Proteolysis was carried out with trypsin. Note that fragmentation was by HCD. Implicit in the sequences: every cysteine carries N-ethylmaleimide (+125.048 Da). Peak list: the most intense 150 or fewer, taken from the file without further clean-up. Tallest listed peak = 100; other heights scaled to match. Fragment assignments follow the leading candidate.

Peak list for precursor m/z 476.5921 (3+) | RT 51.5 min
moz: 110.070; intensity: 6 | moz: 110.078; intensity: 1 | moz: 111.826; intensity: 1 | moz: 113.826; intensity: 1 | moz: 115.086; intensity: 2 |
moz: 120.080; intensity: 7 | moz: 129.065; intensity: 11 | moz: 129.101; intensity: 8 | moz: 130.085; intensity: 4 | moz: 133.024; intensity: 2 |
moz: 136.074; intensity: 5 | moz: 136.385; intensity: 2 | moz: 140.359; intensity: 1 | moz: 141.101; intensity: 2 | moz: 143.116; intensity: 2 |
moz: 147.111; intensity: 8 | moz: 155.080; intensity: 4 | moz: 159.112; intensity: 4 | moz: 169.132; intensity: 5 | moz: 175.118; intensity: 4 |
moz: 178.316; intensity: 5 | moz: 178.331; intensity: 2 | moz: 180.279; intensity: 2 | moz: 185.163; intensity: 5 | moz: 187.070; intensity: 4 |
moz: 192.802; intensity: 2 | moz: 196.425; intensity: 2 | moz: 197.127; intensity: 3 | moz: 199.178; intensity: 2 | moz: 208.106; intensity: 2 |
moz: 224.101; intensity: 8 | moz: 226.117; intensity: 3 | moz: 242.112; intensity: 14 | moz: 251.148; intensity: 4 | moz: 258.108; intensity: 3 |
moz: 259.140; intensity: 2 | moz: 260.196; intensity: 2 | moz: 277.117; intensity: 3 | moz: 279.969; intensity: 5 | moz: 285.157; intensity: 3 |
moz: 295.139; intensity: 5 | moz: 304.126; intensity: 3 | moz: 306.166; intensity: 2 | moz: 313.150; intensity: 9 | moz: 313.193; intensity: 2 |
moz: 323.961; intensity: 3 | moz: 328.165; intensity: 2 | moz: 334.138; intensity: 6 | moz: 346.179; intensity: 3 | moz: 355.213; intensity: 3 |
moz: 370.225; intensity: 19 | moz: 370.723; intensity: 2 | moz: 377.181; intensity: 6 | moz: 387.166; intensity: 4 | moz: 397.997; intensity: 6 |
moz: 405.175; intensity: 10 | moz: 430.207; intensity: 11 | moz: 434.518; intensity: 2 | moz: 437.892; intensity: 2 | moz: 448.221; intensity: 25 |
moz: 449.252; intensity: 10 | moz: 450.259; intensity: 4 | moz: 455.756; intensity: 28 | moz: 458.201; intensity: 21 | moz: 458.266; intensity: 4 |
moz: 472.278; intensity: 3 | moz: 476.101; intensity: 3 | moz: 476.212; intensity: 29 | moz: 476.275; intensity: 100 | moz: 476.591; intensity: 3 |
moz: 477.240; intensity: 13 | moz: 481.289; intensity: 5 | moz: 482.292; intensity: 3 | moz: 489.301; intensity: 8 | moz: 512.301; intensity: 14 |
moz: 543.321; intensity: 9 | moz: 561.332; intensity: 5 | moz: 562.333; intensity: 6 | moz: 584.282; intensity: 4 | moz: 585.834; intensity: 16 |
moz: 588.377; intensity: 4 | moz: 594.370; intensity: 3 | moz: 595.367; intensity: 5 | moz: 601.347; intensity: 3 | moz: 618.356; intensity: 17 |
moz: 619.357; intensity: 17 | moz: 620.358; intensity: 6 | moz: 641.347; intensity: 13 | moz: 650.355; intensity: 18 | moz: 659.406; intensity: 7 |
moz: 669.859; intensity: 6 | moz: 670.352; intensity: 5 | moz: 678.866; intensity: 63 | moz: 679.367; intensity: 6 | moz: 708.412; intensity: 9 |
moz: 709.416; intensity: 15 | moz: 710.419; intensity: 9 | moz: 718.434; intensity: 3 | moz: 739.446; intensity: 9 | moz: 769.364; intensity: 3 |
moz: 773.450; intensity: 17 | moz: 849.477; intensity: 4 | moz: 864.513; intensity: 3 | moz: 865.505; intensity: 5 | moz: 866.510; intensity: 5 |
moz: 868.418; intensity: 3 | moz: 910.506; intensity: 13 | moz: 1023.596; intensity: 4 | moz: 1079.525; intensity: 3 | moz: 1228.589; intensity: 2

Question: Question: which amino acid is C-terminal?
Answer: The residue is lysine (K).

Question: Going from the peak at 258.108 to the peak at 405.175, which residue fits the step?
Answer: Subtraction gives 147.067, which matches the residue mass of phenylalanine (F) (147.068).

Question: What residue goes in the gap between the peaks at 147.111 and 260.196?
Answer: Gap: 113.085 | Match: leucine or isoleucine (L/I) | Residue mass: 113.084

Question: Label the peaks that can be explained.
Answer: 147.111 y1 +K | 260.196 y2 +L | 489.301 y4 +QT | 588.377 y5 +V | 659.406 y6 +A | 773.450 y7 +N | 910.506 y8 +H | 455.756 y8²⁺ | 1023.596 y9 +L | 512.301 y9²⁺ | 585.834 y10²⁺ +F | 650.355 y11²⁺ +E | 678.866 y12²⁺ +G | 129.065 b2 +AG | 258.108 b3 +E | 405.175 b4 +F | 328.165 b6²⁺ +LH | 769.364 b7 +N | 129.101 y1-H2O | 130.085 y1-NH3 | 472.278 y4-NH3 | 641.347 y11-H2O²⁺ | 669.859 y12-H2O²⁺ | 670.352 y12-NH3²⁺ | 387.166 b4-H2O | 377.181 a4 | 476.591 parent³⁺ | 187.070 int(GE) | 251.148 int(LH) | 277.117 int(EF) | 285.157 int(NAV) | 334.138 int(GEF) | 110.070 H immonium | 120.080 F immonium | 679.367 y12²⁺ iso1

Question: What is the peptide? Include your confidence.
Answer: AGEFLHNAVQTLK [high, 99%]
Apparently also in the isolation window: GVRPAINVGLSVSR (3+), giving 175.118 y1 | 481.289 b5 | 561.332 y5 | 594.370 b6 | 618.356 y6 | 708.412 b7